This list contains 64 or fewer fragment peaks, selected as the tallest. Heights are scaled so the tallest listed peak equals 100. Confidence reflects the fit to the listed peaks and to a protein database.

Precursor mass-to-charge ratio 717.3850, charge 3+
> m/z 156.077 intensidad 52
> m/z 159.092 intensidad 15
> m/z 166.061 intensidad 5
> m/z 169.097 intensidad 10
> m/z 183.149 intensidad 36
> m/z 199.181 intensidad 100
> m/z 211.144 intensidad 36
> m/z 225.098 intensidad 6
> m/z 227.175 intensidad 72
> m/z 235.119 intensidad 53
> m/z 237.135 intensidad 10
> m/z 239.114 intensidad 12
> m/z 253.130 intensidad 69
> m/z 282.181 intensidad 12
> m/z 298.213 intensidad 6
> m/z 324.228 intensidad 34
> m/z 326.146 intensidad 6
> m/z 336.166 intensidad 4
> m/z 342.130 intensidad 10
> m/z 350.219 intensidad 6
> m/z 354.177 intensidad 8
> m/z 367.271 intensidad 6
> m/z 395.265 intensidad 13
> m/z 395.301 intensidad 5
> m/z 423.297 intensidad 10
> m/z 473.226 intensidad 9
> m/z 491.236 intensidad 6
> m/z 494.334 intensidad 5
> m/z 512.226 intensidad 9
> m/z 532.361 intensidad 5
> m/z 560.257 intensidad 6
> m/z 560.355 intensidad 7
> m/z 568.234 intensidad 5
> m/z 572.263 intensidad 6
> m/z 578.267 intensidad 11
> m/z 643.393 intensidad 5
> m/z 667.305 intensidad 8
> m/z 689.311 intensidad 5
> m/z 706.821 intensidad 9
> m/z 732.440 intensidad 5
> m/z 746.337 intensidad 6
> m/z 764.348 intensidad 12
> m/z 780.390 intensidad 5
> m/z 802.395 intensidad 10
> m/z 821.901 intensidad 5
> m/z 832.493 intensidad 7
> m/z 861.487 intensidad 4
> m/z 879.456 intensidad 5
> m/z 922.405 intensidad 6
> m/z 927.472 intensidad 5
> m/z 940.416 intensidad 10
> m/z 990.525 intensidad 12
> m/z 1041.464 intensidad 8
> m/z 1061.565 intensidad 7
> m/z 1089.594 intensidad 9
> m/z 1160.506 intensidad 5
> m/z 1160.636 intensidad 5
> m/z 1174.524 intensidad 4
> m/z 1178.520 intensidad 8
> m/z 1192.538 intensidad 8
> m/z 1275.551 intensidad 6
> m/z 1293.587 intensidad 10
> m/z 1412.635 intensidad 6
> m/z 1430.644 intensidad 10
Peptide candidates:
1. LLAPILVHTAEEVWSHTPH - high, 99%
Theoretical neutral mass: 2149.1320 Da
Intensity explained: 80%
Backbone bonds with an ion: 13 of 18
Measured neutral mass: 2149.133 Da
Termini: one end was not made by the enzyme
Residues whose order the peaks leave open: L6-V7, A10-V13
Peak annotations:
> m/z 156.077 intensidad 52 [y1]
> m/z 159.092 intensidad 15 [immonium W]
> m/z 166.061 intensidad 5 [unassigned]
> m/z 169.097 intensidad 10 [internal AP]
> m/z 183.149 intensidad 36 [internal PI-CO]
> m/z 199.181 intensidad 100 [a2]
> m/z 211.144 intensidad 36 [internal PI]
> m/z 225.098 intensidad 6 [internal SH]
> m/z 227.175 intensidad 72 [b2]
> m/z 235.119 intensidad 53 [y2-H2O]
> m/z 237.135 intensidad 10 [internal VH]
> m/z 239.114 intensidad 12 [internal HT]
> m/z 253.130 intensidad 69 [y2]
> m/z 282.181 intensidad 12 [internal LAP]
> m/z 298.213 intensidad 6 [b3]
> m/z 324.228 intensidad 34 [internal PIL]
> m/z 326.146 intensidad 6 [internal SHT]
> m/z 336.166 intensidad 4 [y3-H2O]
> m/z 342.130 intensidad 10 [unassigned]
> m/z 350.219 intensidad 6 [internal LVH]
> m/z 354.177 intensidad 8 [y3]
> m/z 367.271 intensidad 6 [a4]
> m/z 395.265 intensidad 13 [b4]
> m/z 395.301 intensidad 5 [unassigned]
> m/z 423.297 intensidad 10 [internal PILV]
> m/z 473.226 intensidad 9 [y4-H2O]
> m/z 491.236 intensidad 6 [y4]
> m/z 494.334 intensidad 5 [unassigned]
> m/z 512.226 intensidad 9 [internal WSHT]
> m/z 532.361 intensidad 5 [unassigned]
> m/z 560.257 intensidad 6 [y5-H2O]
> m/z 560.355 intensidad 7 [internal PILVH]
> m/z 568.234 intensidad 5 [unassigned]
> m/z 572.263 intensidad 6 [unassigned]
> m/z 578.267 intensidad 11 [y5]
> m/z 643.393 intensidad 5 [unassigned]
> m/z 667.305 intensidad 8 [unassigned]
> m/z 689.311 intensidad 5 [unassigned]
> m/z 706.821 intensidad 9 [y12-H2O 2+]
> m/z 732.440 intensidad 5 [unassigned]
> m/z 746.337 intensidad 6 [y6-H2O]
> m/z 764.348 intensidad 12 [y6]
> m/z 780.390 intensidad 5 [unassigned]
> m/z 802.395 intensidad 10 [unassigned]
> m/z 821.901 intensidad 5 [y14 2+]
> m/z 832.493 intensidad 7 [unassigned]
> m/z 861.487 intensidad 4 [unassigned]
> m/z 879.456 intensidad 5 [unassigned]
> m/z 922.405 intensidad 6 [unassigned]
> m/z 927.472 intensidad 5 [unassigned]
> m/z 940.416 intensidad 10 [unassigned]
> m/z 990.525 intensidad 12 [unassigned]
> m/z 1041.464 intensidad 8 [unassigned]
> m/z 1061.565 intensidad 7 [unassigned]
> m/z 1089.594 intensidad 9 [unassigned]
> m/z 1160.506 intensidad 5 [unassigned]
> m/z 1160.636 intensidad 5 [unassigned]
> m/z 1174.524 intensidad 4 [y10-H2O]
> m/z 1178.520 intensidad 8 [unassigned]
> m/z 1192.538 intensidad 8 [y10]
> m/z 1275.551 intensidad 6 [unassigned]
> m/z 1293.587 intensidad 10 [y11]
> m/z 1412.635 intensidad 6 [y12-H2O]
> m/z 1430.644 intensidad 10 [y12]

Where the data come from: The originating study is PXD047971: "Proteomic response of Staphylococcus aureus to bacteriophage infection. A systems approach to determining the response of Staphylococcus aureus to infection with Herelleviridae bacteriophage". The material is from Staphylococcus aureus. Experimental condition: strain: SA191REV (sequence type 239); material: cells; medium: LB. Digestion protease: trypsin. Recorded on Q Exactive HF.